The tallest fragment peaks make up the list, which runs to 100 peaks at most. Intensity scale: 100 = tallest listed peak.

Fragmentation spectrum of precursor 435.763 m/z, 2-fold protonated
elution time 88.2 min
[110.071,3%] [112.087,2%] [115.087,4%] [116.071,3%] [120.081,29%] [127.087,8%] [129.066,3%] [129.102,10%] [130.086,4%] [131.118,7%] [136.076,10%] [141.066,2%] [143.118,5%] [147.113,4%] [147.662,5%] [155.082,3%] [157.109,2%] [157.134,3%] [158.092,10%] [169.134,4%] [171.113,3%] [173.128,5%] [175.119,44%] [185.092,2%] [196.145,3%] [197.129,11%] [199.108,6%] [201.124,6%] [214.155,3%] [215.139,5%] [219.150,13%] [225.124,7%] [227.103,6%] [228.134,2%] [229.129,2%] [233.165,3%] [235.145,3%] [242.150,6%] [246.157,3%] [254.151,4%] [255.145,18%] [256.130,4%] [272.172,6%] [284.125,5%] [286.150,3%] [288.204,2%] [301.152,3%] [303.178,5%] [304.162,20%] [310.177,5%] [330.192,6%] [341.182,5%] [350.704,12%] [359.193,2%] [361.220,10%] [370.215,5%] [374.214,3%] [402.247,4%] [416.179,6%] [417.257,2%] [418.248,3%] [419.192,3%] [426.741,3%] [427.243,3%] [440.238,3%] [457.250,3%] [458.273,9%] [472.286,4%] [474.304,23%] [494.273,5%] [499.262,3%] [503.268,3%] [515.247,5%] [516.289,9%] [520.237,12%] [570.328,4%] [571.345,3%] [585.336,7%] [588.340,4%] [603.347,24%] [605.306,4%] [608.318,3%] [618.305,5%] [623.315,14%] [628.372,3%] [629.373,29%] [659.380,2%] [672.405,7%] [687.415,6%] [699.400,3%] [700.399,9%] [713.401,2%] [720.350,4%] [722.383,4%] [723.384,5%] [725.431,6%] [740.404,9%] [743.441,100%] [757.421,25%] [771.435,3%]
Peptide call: VAAALAAGAR
Confidence in the match: probable
Calculated mass: 869.5083 Da
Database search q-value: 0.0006
From protein: DhaL domain-containing protein (Rv2975c, P95120)
Position in protein: 75-84
Organism: Mycobacterium tuberculosis
Order not shown by the fragments: A4-A6
Peak identities: 112.087 immonium R-17, 143.118 a2, 157.109 y1-18, 158.092 y1-17, 171.113 b2, 175.119 y1, 214.155 a3, 229.129 y2-17, 242.150 b3, 246.157 y2, 286.150 y3-17, 303.178 y3, 350.704 y8^2, 374.214 y4, 427.243 precursor-17^2, 629.373 y7, 771.435 y9
Probably co-isolated: KGDDVASITDER (3+, m/z 435.88): 301.152 b3, 304.162 y2, 416.179 b4, 419.192 y3, 515.247 b5, 520.237 y4, 720.350 y6

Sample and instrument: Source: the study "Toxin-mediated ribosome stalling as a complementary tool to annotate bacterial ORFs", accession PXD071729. Biological source: Mycobacterium tuberculosis H37Rv. The proteins were cleaved with trypsin. The instrument was Orbitrap Eclipse.